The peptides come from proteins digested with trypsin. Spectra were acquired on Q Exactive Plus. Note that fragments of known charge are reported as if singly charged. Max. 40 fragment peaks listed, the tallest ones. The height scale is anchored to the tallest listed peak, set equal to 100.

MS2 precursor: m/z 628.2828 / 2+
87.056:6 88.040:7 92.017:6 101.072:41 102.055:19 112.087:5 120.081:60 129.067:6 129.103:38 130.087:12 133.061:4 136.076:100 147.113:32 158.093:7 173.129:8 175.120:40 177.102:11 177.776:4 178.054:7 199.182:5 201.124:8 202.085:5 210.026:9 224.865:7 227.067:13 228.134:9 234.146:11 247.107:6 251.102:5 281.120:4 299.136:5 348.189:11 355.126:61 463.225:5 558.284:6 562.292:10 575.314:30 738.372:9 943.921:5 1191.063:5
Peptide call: [Gln->pyro-Glu]-QDQYYNLNSK
Confidence: confident
Alternative assignments: none in contention
Modifications: cyclisation to pyroglutamate on the N-terminus | Elemental formula: C55H78N14O20 | Intensity explained: 60% | Cleavages seen: 7 of 9 | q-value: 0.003 | Measured neutral mass: 1254.551 Da | Stretches of unproven order: Q1-D2, N6-L7
Matched peaks: 87.056 = Imm-N, 88.040 = Imm-D, 101.072 = Imm-Q, 129.103 = y(1)-H2O, 130.087 = y(1)-NH3, 136.076 = Imm-Y, 147.113 = y(1), 227.067 = b(2), 228.134 = NL internal, 234.146 = y(2), 348.189 = y(3), 355.126 = b(3), 558.284 = y(5)-NH3, 575.314 = y(5), 738.372 = y(6)